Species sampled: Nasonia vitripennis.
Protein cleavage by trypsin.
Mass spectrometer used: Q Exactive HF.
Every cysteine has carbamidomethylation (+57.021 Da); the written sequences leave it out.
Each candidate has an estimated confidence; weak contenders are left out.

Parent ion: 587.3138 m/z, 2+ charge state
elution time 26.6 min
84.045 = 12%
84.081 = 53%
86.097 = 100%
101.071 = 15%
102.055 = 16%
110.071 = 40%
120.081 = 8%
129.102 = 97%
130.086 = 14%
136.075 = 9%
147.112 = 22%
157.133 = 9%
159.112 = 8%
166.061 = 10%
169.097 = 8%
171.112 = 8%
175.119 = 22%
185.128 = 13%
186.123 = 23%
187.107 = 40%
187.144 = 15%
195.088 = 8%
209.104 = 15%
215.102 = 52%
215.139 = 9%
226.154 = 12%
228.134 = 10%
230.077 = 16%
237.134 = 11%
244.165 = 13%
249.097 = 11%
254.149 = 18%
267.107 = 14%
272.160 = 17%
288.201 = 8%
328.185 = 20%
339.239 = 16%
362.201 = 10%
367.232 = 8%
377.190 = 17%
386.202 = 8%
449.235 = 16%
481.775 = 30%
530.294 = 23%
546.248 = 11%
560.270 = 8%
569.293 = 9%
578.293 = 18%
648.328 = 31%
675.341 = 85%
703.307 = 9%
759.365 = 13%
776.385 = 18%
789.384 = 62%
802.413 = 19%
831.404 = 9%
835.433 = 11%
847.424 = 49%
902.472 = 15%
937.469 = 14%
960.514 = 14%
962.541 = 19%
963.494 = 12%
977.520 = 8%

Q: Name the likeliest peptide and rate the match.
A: LGTINPSQSTR 99%

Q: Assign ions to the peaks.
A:
84.05 → imm Q-NH3
86.10 → imm L/I
101.07 → imm Q
171.11 → b2
175.12 → y1
244.17 → a3
254.15 → b3-H2O
272.16 → b3
367.23 → b4-H2O
386.20 → internal GTIN
578.29 → y5
675.34 → y6
789.38 → y7
902.47 → y8